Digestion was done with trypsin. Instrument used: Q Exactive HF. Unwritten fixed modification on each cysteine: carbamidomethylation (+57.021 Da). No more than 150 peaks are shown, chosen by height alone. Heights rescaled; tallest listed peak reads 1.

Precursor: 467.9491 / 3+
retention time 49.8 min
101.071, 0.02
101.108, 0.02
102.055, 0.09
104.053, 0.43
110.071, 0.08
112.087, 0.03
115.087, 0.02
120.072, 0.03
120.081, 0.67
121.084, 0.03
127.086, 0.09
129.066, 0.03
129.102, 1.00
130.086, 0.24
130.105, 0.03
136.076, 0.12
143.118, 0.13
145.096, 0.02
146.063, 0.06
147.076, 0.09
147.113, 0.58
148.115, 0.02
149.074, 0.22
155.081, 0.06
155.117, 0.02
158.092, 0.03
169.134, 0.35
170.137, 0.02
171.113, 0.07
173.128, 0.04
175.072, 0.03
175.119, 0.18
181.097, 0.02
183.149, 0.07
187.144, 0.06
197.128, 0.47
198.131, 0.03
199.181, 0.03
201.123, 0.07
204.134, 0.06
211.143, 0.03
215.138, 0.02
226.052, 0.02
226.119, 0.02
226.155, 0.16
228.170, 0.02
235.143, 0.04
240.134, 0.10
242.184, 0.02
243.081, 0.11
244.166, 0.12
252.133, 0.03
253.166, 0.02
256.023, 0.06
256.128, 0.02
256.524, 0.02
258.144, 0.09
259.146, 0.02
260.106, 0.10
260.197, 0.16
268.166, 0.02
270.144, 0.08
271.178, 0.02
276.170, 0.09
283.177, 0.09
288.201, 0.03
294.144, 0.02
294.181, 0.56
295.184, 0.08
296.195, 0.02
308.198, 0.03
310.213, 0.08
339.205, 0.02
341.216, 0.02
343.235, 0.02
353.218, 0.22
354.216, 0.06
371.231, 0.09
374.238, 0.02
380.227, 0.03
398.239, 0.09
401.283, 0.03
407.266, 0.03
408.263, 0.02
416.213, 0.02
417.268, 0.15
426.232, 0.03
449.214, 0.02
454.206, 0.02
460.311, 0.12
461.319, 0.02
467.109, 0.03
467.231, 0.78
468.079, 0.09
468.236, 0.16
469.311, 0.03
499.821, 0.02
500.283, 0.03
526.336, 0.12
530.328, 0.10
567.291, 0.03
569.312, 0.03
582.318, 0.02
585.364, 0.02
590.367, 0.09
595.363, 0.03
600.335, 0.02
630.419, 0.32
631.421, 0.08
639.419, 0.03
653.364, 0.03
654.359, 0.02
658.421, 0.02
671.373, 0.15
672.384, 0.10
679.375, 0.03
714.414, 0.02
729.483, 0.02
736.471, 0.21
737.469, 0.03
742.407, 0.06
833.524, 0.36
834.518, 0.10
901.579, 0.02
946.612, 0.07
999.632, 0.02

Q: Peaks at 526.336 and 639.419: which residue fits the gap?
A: The peaks are 113.083 apart, matching leucine or isoleucine (L/I) with residue mass 113.084.

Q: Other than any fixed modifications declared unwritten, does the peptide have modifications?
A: No, none to report.

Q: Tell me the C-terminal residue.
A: K, lysine.

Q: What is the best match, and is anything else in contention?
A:
1) MQPVLPPLGPKPK: 99%

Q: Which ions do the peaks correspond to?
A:
- y1, 147.113
- y2, 244.166
- y5, 526.336
- y6, 639.419
- y7, 736.471
- y8, 833.524
- y8^2, 417.268
- y9, 946.612
- b2, 260.106
- b5, 569.312
- y1-18, 129.102
- y1-17, 130.086
- y2-18, 226.155
- b2-17, 243.081
- int PLG, 268.166
- int GPK, 283.177
- int LPP, 308.198
- int PVL, 310.213
- int GPKP, 380.227
- int PVLP, 407.266
- int PPLGPK, 590.367
- imm. Q, 101.071
- imm. K, 101.108
- imm. M, 104.053
- y1-18+i, 130.105
- y1+i, 148.115
- y7+i, 737.469
Further peaks fit a co-eluting peptide: SSVKPTAVGISLIK, charge 3, m/z 467.29; its peaks: b2 175.072, y2 260.197, y4 460.311, b6 600.335, y6 630.419, b7 671.373, y7 729.483